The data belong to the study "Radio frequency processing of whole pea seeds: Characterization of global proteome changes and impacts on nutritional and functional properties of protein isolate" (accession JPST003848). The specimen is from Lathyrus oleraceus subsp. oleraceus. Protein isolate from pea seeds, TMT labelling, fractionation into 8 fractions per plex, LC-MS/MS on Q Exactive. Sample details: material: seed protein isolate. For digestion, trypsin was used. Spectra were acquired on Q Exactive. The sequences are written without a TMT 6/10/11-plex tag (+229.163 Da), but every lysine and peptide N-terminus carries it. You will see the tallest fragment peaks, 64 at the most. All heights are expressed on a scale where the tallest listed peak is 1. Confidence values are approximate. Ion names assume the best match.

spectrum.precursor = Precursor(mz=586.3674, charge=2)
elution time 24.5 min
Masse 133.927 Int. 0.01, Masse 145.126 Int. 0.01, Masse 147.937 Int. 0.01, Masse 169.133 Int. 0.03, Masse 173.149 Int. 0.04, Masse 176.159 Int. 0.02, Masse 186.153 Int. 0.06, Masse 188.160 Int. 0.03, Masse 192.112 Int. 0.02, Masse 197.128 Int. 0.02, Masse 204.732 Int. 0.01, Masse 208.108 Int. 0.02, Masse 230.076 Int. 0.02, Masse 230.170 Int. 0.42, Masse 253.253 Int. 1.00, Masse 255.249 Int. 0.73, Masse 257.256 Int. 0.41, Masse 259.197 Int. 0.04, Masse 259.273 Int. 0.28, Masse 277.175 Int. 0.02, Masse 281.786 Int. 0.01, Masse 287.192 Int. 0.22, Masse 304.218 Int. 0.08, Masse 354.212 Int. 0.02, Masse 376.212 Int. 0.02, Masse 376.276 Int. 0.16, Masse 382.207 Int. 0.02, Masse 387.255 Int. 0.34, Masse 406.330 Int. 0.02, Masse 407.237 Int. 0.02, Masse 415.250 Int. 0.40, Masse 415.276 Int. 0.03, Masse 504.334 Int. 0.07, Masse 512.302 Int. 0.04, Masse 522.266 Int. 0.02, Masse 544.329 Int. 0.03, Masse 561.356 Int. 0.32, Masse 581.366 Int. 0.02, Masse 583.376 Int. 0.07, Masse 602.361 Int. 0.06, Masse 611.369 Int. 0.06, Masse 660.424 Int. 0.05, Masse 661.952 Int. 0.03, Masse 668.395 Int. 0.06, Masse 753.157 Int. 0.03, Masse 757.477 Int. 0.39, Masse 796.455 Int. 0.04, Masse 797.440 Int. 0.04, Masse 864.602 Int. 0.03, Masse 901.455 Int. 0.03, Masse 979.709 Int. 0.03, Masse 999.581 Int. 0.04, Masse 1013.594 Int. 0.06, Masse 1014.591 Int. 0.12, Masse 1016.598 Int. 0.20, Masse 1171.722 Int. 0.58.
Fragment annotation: 376.276 y(1) +K, 504.334 y(2) +Q, 561.356 y(3) +G, 660.424 y(4) +V, 757.477 y(5) +P, 287.192 b(1) +G, 415.250 b(2) +Q, 512.302 b(3) +P, 611.369 b(4) +V, 668.395 b(5) +G, 796.455 b(6) +Q, 544.329 y(3)-17, 259.197 a(1), 387.255 a(2), 583.376 a(4), 1171.722 p, 382.207 int QPVG, 230.170 intact tag
Likeliest peptide: GQPVGQK (confidence 0.99)
PTMs: only the fixed ones | Precursor mass error: +6.5 ppm | Matched intensity: 48% | Bonds covered: 6 of 6 | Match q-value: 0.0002